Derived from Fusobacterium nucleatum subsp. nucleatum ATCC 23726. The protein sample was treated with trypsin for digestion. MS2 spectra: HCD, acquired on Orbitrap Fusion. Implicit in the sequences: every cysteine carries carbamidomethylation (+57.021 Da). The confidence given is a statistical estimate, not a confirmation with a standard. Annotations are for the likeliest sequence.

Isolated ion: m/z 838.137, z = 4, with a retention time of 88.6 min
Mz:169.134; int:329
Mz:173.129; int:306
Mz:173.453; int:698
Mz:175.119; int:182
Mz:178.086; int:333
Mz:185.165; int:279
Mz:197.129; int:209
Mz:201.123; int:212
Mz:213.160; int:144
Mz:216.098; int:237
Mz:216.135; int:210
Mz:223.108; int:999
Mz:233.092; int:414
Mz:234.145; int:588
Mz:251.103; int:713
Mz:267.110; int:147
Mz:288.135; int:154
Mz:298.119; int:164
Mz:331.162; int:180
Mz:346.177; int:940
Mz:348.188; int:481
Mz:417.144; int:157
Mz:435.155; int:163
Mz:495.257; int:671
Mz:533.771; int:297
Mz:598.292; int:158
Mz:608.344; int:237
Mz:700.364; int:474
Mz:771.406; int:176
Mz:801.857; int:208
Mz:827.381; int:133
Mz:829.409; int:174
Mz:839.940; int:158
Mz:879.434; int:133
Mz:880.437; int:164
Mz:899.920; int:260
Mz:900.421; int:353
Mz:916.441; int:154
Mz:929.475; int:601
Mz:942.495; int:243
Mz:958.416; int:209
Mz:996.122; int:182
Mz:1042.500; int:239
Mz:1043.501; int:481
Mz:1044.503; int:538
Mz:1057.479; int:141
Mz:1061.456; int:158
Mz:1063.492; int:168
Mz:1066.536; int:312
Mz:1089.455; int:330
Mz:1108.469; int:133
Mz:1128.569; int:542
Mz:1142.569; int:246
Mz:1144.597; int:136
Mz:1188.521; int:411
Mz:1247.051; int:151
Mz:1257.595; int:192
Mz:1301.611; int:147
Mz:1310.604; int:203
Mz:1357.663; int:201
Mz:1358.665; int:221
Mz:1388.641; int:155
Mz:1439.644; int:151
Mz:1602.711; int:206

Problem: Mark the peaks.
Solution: 234.145 is y2, 348.188 is y3, 495.257 is y4, 608.344 is y5, 771.406 is y6, 929.475 is y8, 1066.536 is y9, 533.771 is y9^2, 598.292 is y10^2, 1310.604 is y11, 1439.644 is y12, 1602.711 is y13, 801.857 is y13^2, 899.920 is y15^2, 996.122 is y25^3, 251.103 is b2, 216.135 is y2-H2O, 331.162 is y3-NH3, 233.092 is b2-H2O, 346.177 is b3-H2O, 1301.611 is b11-H2O, 223.108 is a2, 169.134 is int(PV-CO), 173.129 is int(SL-CO), 185.165 is int(LV-CO), 197.129 is int(PV), 201.123 is int(SL), 213.160 is int(LV), 267.110 is int(EH), 900.421 is y15^2+i

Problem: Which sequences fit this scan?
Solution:
1) YSLVEETRPDETMPVYEDEHGTYIFNSK, 0.99
Apparently also in the isolation window: MSDTIWLEPAAANEK/2 at m/z 838.40, with 435.155 is b4, 700.364 is y7, 829.409 is y8, 942.495 is y9, 1128.569 is y10